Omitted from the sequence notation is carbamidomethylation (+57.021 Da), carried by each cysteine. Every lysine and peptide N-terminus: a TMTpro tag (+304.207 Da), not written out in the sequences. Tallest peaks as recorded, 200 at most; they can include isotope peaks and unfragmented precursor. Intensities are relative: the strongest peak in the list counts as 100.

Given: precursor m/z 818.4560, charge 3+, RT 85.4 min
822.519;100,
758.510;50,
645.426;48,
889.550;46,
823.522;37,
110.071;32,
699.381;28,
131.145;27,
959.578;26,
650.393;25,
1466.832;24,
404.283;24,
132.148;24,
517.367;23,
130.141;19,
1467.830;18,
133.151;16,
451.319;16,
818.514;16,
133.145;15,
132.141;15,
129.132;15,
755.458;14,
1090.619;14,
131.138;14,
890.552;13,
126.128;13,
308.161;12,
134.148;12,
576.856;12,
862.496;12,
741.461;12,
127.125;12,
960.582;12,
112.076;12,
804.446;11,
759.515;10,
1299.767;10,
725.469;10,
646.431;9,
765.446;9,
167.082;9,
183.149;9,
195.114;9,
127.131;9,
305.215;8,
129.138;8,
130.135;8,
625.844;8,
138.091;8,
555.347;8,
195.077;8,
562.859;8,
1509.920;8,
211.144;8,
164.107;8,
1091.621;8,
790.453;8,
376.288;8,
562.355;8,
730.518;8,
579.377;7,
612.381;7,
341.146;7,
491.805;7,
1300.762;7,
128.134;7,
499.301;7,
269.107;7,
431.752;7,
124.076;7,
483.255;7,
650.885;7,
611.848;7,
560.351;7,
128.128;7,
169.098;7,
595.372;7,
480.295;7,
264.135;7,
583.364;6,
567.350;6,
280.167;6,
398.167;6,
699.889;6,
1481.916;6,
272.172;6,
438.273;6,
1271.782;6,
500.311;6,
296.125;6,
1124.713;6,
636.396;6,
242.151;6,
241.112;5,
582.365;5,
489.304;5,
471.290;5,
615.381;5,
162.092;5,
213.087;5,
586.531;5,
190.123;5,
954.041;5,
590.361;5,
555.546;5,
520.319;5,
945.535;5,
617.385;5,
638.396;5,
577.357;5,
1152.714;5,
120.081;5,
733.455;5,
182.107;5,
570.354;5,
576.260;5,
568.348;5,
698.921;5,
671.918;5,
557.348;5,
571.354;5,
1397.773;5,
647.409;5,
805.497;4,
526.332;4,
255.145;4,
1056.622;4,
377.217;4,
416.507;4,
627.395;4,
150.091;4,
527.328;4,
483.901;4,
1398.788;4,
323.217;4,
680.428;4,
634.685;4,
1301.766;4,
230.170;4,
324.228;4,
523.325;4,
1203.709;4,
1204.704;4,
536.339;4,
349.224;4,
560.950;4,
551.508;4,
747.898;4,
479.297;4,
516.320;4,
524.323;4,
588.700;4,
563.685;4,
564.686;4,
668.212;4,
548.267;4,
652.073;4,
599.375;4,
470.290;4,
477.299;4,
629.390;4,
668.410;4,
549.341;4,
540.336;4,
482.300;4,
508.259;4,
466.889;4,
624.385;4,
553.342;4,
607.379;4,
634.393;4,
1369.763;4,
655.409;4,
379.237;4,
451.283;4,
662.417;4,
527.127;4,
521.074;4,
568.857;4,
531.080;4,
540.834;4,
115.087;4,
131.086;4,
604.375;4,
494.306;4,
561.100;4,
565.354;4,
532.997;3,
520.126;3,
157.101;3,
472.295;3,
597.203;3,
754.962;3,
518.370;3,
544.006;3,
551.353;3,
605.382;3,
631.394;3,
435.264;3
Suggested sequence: VIQLMPS[+79.9663]PIMHPLILNPR - 0.99
Modified residues: phosphorylation on S7; Formula: C103[13C]7H187N26[15N]2O28PS2; Calculated monoisotopic mass: 2452.3424 Da; Mass error: +1.5 ppm; Matched intensity: 50%; Bond coverage: 14 of 17; Source protein: Transcription factor ETV6 (ETV6, P41212); Species: Homo sapiens; Precursor neutral mass: 2452.346 Da; Stretches of unproven order: P6-S7, L15-N16, P17-R18
Fragment annotation:
272.172  y2
499.301  y4
612.381  y5
725.469  y6
822.519  y7
959.578  y8
480.295  y8²⁺
1090.619  y9
1203.709  y10
650.885  y11²⁺
404.283  b1
517.367  b2
645.426  b3
758.510  b4
889.550  b5
255.145  y2-NH3
805.497  y7-NH3
1466.832  y13-H3PO4
376.288  a1
730.518  a4
183.149  int PI-CO
211.144  int PI
241.112  int MH-CO
242.151  int IQ
269.107  int MH
324.228  int PLI
438.273  int ILNP
551.353  int PLILN
110.071  imm. H
305.215  tag ion
126.128  reporter
127.125  reporter
127.131  reporter
128.128  reporter
128.134  reporter
129.132  reporter
129.138  reporter
130.135  reporter
130.141  reporter
131.138  reporter
131.145  reporter
132.141  reporter
132.148  reporter
133.145  reporter
133.151  reporter
134.148  reporter
518.370  b2 iso1
646.431  b3 iso1
759.515  b4 iso1
823.522  y7 iso1
890.552  b5 iso1
960.582  y8 iso1
1091.621  y9 iso1
1204.704  y10 iso1
1467.830  y13-H3PO4 iso1

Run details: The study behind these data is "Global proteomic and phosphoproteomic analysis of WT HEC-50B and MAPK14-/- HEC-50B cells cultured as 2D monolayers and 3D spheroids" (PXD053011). Sample origin: Homo sapiens. Protease: trypsin. Instrument: Orbitrap Exploris 480, HCD.